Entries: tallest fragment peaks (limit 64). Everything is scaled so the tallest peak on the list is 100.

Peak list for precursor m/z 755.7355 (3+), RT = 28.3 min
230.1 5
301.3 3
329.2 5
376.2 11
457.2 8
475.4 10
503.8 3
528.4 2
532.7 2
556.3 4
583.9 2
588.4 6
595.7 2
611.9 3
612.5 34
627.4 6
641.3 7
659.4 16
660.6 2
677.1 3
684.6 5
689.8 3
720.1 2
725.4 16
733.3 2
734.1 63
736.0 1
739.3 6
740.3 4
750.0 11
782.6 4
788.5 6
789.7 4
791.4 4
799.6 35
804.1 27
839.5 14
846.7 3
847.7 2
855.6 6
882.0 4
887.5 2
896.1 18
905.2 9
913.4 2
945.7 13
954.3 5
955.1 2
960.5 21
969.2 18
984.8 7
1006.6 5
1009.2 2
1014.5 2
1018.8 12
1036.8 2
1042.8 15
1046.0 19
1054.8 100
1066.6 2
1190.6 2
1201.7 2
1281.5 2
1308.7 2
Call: none found
Precursor neutral mass: 2264.185 Da

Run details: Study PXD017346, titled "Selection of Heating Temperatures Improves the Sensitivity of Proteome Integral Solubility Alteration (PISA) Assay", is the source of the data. Material from Homo sapiens was analysed. The study evaluates how the choice of heating temperatures affects the sensitivity of the proteome integral solubility alteration (PISA) thermal shift assay. Human cell line lysate was treated with a ligand (here 10 mM NAD) or control, heated at selected temperatures (52 and 54 °C), and the soluble fractions were compared by TMT-based quantitative proteomics. Lysates reduced (TCEP), alkylated (iodoacetamide), SP3 on-bead Lys-C/trypsin digestion, TMT labelling, pooling, high-pH reversed-phase fractionation into 24 fractions; LC-MS/MS with FAIMS on Orbitrap Fusion. Conditions of this sample: material: cell line lysate. Cleavage enzyme: trypsin. The mass spectrometer used was Orbitrap Fusion, with CID as the fragmentation method. Low-resolution MS/MS; allow 0.5 m/z on fragment masses.